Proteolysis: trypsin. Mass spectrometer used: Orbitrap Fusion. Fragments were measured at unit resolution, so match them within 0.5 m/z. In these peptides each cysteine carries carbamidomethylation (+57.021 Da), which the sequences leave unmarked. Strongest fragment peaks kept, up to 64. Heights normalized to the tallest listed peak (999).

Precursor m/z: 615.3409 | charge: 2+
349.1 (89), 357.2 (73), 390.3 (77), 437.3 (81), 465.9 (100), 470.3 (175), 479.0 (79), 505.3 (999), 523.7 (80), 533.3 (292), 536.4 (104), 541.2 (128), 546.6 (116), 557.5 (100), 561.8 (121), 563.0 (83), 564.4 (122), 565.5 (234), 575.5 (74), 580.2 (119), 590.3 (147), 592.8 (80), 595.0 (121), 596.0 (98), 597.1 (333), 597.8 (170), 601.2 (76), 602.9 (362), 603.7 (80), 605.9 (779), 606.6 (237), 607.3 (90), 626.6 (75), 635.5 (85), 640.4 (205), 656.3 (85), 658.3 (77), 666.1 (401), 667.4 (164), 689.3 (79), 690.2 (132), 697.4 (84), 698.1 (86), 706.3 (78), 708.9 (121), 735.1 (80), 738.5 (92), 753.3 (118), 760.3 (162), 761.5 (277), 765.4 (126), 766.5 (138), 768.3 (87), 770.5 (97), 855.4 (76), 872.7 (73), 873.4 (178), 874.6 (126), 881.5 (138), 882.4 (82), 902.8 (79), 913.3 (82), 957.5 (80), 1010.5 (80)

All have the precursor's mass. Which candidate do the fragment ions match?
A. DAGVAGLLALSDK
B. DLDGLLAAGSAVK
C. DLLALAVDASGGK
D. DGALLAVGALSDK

D.

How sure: firm, 99%
Ion assignments:
mz,ion
349.1,y3
357.2,b4
437.3,y9(2+)
470.3,b5
533.3,y5
541.2,b6
590.3,y6
605.9,precursor-H2O(2+)
640.4,b7
689.3,y7
697.4,b8
760.3,y8
768.3,b9
855.4,y9-H2O
873.4,y9
874.6,y9 M+1
881.5,b10
882.4,b10 M+1